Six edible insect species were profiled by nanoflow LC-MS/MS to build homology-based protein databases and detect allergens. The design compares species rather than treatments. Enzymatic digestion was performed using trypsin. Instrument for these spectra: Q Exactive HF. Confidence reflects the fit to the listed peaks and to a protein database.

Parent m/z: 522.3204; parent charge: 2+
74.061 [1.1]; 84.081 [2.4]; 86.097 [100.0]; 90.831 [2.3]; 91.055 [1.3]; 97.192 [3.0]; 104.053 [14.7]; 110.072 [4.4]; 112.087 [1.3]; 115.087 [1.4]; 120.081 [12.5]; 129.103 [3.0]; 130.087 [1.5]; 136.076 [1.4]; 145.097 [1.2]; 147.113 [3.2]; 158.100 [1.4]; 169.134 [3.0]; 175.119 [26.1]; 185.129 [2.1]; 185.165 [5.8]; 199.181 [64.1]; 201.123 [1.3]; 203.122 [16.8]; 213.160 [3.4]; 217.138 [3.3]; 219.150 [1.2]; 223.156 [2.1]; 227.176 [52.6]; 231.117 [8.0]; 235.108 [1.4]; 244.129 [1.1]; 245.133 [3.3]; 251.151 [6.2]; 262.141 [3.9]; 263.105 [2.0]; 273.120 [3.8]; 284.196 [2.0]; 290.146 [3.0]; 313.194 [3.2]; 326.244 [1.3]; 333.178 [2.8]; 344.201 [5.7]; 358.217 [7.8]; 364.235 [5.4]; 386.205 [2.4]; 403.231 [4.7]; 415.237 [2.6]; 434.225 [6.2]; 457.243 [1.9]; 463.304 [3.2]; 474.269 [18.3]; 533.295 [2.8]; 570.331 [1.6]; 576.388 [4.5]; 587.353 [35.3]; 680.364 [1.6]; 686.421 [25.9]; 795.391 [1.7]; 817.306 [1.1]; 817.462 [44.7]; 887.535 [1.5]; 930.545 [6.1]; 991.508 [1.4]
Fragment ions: 175.119 y1 +R; 290.146 y2 +D; 403.231 y3 +L; 474.269 y4 +A; 587.353 y5 +L; 686.421 y6 +V; 817.462 y7 +M; 930.545 y8 +L; 227.176 b2 +LL; 358.217 b3 +M; 273.120 y2-NH3; 386.205 y3-NH3; 457.243 y4-NH3; 570.331 y5-NH3; 199.181 a2; 185.129 int LA; 185.165 int VL-CO; 203.122 int MV-CO; 213.160 int VL; 217.138 int LM-CO; 231.117 int MV; 245.133 int LM; 284.196 int VLA; 344.201 int LMV; 415.237 int MVLA; 86.097 imm L/I; 104.053 imm M; 112.087 imm R-NH3
Match: LLMVLALDR (99%)
Theoretical neutral mass: 1042.6209 Da
Error: +5.1 ppm
Intensity explained: 83%
Bonds covered: 8 of 8
Order not fixed by the main ion series: none